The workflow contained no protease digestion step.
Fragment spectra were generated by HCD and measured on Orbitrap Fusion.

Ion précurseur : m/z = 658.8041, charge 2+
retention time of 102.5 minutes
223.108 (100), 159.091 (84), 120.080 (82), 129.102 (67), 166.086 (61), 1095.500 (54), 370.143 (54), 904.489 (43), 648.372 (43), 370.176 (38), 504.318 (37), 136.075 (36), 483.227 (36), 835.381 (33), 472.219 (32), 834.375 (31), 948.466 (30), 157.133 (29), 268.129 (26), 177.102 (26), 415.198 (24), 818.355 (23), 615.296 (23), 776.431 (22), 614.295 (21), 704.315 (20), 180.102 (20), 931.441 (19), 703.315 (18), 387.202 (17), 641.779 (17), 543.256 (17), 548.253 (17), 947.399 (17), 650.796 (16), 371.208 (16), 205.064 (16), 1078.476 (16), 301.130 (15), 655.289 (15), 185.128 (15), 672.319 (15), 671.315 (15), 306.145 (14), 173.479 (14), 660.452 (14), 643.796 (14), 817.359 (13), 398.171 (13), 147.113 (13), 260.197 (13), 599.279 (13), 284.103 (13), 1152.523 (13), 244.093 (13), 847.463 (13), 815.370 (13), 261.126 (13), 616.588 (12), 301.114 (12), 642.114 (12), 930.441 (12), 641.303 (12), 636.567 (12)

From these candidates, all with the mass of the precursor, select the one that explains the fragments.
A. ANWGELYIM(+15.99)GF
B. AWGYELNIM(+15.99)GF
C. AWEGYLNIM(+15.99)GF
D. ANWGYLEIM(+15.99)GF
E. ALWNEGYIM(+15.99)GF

The peptide is ALWNEGYIM(+15.99)GF (E).

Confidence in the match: 99%
Matched peaks:
* 166.086 = y1
* 223.108 = y2
* 370.143 = y3
* 483.227 = y4
* 703.315 = y6
* 185.128 = b2
* 371.208 = b3
* 614.295 = b5
* 671.315 = b6
* 834.375 = b7
* 306.145 = y3-CH4SO
* 817.359 = b7-NH3
* 930.441 = b8-NH3
* 157.133 = a2
* 301.114 = int NEG
* 543.256 = int LWNE
* 120.080 = F immonium
* 136.075 = Y immonium
* 159.091 = W immonium